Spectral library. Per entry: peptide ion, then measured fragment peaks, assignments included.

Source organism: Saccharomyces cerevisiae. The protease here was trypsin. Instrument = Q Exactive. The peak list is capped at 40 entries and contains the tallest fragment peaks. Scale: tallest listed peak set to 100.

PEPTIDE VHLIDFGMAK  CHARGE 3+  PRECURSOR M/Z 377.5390
[84.081]=16 = imm K-NH3,
[86.097]=30 = imm L/I,
[88.040]=4 = imm D,
[89.060]=3,
[97.065]=13,
[97.486]=7,
[99.044]=5,
[101.060]=5,
[104.053]=11 = imm M,
[109.065]=3,
[110.071]=5 = imm H,
[113.059]=3,
[113.071]=4,
[115.075]=10,
[115.086]=3,
[120.081]=100 = imm F,
[123.080]=8,
[125.060]=3,
[129.102]=23 = y1-H2O,
[130.086]=14 = y1-NH3,
[136.075]=8,
[147.112]=22 = y1,
[165.102]=4,
[166.061]=3,
[169.085]=4,
[189.068]=4 = int(GM),
[200.139]=4 = y2-H2O,
[218.149]=26 = y2,
[220.107]=4,
[235.108]=3,
[237.134]=36 = b2,
[251.149]=3 = int(HL),
[308.171]=3,
[349.189]=11 = y3,
[350.219]=33 = b3,
[406.211]=34 = y4,
[463.301]=4 = b4,
[479.259]=4 = int(HLID),
[553.281]=3 = y5,
[578.331]=21 = b5
Probability: 0.99

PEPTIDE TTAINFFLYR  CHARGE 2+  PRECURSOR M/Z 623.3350
[86.097]=46 = imm L/I,
[101.071]=5,
[110.071]=3,
[112.075]=4,
[120.080]=18 = imm F,
[129.102]=6,
[130.086]=41,
[136.075]=10 = imm Y,
[141.065]=3,
[157.097]=16,
[157.132]=16 = int(AI-CO),
[159.076]=4,
[175.107]=39 = a2,
[175.119]=11 = y1,
[185.091]=56 = b2-H2O,
[185.127]=10 = int(AI),
[203.102]=18 = b2,
[211.108]=3,
[212.102]=5,
[215.137]=3,
[256.128]=62 = b3-H2O,
[274.138]=22 = b3,
[321.154]=4 = y2-NH3,
[338.182]=5 = y2,
[359.228]=4,
[409.188]=4 = int(NFF),
[451.262]=12 = y3,
[522.268]=3 = int(INFF),
[598.334]=32 = y4,
[745.396]=36 = y5,
[842.411]=5 = y6-NH3,
[859.441]=100 = y6,
[972.529]=45 = y7,
[1043.562]=62 = y8
Probability: 0.99

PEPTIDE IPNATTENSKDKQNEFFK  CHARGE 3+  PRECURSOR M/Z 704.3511
[147.112]=27 = y1,
[167.081]=16,
[183.148]=47 = a2,
[184.108]=15 = int(PN-CO),
[211.144]=31 = b2,
[212.103]=100 = int(PN),
[263.103]=28,
[275.170]=27,
[283.140]=44 = int(PNA),
[294.180]=56 = y2,
[325.186]=11 = b3,
[441.250]=39 = y3,
[443.254]=12,
[476.246]=11,
[490.266]=30,
[501.202]=14,
[519.295]=11,
[649.310]=12,
[660.980]=13,
[661.304]=11,
[666.659]=53 = y17+++,
[670.381]=27,
[686.349]=15,
[692.372]=28,
[692.843]=13 = y11++,
[748.384]=13,
[757.361]=24 = y12++,
[807.887]=37 = y13++,
[812.388]=26 = y6,
[829.424]=33,
[858.408]=32 = y14++,
[858.914]=44 = y14++ isotope,
[862.483]=14,
[893.931]=48 = y15++,
[894.430]=59 = y15++ isotope,
[940.483]=16 = y7,
[950.954]=91 = y16++,
[999.479]=36 = y17++,
[1045.505]=27,
[1055.523]=28 = y8
Probability: 0.99

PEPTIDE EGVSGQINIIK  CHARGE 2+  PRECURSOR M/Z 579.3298
[84.045]=29 = imm E-H2O,
[84.081]=34 = imm K-NH3,
[86.097]=94 = imm L/I,
[87.056]=15 = imm N,
[101.071]=23 = imm Q,
[102.055]=32 = a1,
[110.072]=16,
[120.081]=31,
[129.102]=42 = y1-H2O,
[130.086]=24 = y1-NH3,
[136.076]=33,
[147.113]=53 = y1,
[158.964]=16,
[169.061]=26 = b2-H2O,
[183.124]=18,
[185.164]=24,
[187.071]=66 = b2,
[187.144]=94,
[195.113]=26,
[215.138]=27,
[217.082]=30,
[228.134]=17 = int(IN),
[240.134]=40,
[260.196]=26 = y2,
[268.128]=17 = b3-H2O,
[273.119]=19 = int(SGQ),
[283.139]=15,
[341.219]=15 = int(INI),
[355.162]=15 = b4-H2O,
[487.323]=32 = y4,
[501.743]=19,
[541.760]=61,
[600.410]=26 = y5,
[613.330]=16,
[704.355]=36,
[785.487]=46 = y7,
[803.421]=20,
[829.400]=15,
[872.517]=100 = y8,
[874.458]=17
Probability: 0.99

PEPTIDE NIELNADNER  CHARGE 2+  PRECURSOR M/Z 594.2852
[84.081]=6,
[86.097]=35 = imm L/I,
[87.056]=3 = a1,
[88.040]=5 = imm D,
[102.055]=3 = imm E,
[110.072]=3,
[129.102]=13,
[136.075]=12,
[141.102]=4,
[155.117]=9,
[158.092]=3 = y1-NH3,
[175.119]=17 = y1,
[183.113]=11,
[197.128]=4,
[200.139]=100 = a2,
[200.156]=3,
[215.138]=4,
[225.123]=3,
[228.133]=32 = b2,
[317.219]=4,
[357.176]=18 = b3,
[370.688]=4,
[418.204]=14 = y3,
[550.318]=5,
[577.314]=5,
[604.269]=10 = y5,
[643.319]=5,
[706.347]=5,
[718.308]=27 = y6,
[820.427]=4,
[831.393]=39 = y7,
[943.408]=5 = y8-NH3,
[960.435]=76 = y8
Probability: 0.99

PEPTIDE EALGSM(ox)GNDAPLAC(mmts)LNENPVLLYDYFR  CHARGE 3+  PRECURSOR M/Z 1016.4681
[211.143]=4 = int(PL),
[242.149]=13 = int(ALG),
[244.092]=15 = int(NE),
[282.180]=10 = int(APL),
[310.213]=9 = int(PVL),
[358.132]=5 = int(NEN),
[371.190]=11 = b4,
[485.249]=32 = y3,
[530.220]=5,
[586.766]=14,
[600.274]=19 = y4,
[622.280]=5,
[685.387]=4,
[739.353]=4,
[763.335]=44 = y5,
[787.340]=9,
[876.422]=36 = y6,
[901.387]=4,
[931.874]=12,
[944.374]=13 = b10-H2O,
[962.379]=27 = b10,
[989.504]=51 = y7,
[1078.617]=10,
[1088.576]=14 = y8,
[1172.533]=5 = b12,
[1177.701]=4,
[1185.625]=100 = y9,
[1243.547]=5 = b13,
[1299.673]=30 = y10,
[1310.639]=5,
[1392.565]=6 = b14,
[1428.708]=12 = y11,
[1476.697]=5,
[1477.681]=11,
[1478.704]=5,
[1479.708]=6,
[1542.762]=21 = y12,
[1602.866]=5,
[1751.860]=5,
[1752.912]=4
Probability: 0.99